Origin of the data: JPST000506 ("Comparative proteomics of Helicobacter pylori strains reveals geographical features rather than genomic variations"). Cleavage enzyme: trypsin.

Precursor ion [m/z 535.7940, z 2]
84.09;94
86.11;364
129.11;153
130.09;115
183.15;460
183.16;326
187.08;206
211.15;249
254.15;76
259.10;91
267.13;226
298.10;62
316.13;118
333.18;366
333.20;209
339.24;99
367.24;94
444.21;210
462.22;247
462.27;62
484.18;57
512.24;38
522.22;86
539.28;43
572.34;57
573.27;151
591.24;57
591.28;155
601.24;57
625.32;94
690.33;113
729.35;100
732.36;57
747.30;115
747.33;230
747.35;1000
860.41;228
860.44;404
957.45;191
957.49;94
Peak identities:
  333.18 y3
  444.21 y4-H2O
  462.22 y4
  690.33 y6
  729.35 y7-H2O
  747.35 y7
  860.44 y8
  957.49 y9
Proposed peptides: {"IPIGVEEGEK": 0.99}
Mods: none
Cleavages seen: 6 of 9
Measured neutral mass: 1069.573 Da
Order taken from the database: V5-E6, G8-K10